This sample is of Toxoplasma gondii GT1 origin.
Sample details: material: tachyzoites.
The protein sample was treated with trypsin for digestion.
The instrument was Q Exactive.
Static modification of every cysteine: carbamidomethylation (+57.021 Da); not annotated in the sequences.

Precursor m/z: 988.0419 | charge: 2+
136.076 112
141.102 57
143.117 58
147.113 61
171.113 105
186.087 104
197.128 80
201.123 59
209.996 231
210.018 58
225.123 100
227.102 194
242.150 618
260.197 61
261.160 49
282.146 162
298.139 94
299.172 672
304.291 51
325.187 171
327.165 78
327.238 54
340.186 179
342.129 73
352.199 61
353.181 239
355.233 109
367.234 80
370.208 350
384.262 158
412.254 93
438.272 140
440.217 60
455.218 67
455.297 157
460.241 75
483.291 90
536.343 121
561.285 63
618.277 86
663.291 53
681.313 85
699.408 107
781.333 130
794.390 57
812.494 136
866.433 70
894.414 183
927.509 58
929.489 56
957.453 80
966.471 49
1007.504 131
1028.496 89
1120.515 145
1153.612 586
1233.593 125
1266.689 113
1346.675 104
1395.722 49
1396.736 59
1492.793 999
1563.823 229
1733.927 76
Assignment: LQGLAPELPEDLYYLIK - 0.99
Formula: C94H147N19O27; Error: -1.1 ppm; Observed mass: 1974.069 Da; Order taken from the database: L1-Q2, P9-E10, Y14-L15
Fragment assignments:
147.113 y1
260.197 y2
536.343 y4
699.408 y5
812.494 y6
927.509 y7
1153.612 y9
1266.689 y10
1395.722 y11
1492.793 y12
1563.823 y13
1733.927 y15
242.150 b2
299.172 b3
412.254 b4
483.291 b5
225.123 b2-NH3
282.146 b3-NH3
384.262 a4
455.297 a5
143.117 int. GL-CO
171.113 int. GL
186.087 int. QG
227.102 int. PE
298.139 int. APE
340.186 int. PEL
342.129 int. PED
370.208 int. QGLA
440.217 int. LYY
618.277 int. PEDLY
781.333 int. PEDLYY
136.076 Imm-Y
1396.736 y11 13C